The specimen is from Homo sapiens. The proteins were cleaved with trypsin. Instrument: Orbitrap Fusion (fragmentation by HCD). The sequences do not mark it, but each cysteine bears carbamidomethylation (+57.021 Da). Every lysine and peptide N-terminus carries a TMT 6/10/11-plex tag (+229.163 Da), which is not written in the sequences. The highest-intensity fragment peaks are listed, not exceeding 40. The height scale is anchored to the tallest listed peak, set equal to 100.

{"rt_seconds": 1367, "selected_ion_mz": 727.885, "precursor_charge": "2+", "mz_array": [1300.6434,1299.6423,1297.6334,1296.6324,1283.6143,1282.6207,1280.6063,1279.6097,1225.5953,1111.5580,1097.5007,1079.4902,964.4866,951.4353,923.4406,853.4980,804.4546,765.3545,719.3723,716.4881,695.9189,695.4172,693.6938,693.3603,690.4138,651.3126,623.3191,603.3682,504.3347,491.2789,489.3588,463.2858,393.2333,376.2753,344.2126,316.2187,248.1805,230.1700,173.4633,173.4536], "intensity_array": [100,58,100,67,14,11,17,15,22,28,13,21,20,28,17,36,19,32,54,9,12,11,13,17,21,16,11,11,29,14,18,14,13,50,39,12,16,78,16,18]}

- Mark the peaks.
    376.2753 y1 +K
  504.3347 y2 +Q
  690.4138 y3 +W
  804.4546 y4 +N
  964.4866 y5 +C
  1111.5580 y6 +F
  344.2126 b1 +N
  491.2789 b2 +F
  651.3126 b3 +C
  765.3545 b4 +N
  951.4353 b5 +W
  1079.4902 b6 +Q
  316.2187 a1
  463.2858 a2
  623.3191 a3
  923.4406 a5
  719.3723 precursor-NH3++
  230.1700 tag ion

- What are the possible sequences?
  NFCNWQK (confidence 99%)

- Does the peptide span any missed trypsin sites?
  No site was missed.

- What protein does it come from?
  A disintegrin and metalloproteinase with thrombospondin motifs 1 (ADAMTS1, Q9UHI8), residues 331 to 337.

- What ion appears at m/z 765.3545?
  Assignment for m/z 765.3545: b4, i.e. the first 4 residues (NFCN), charge 1+.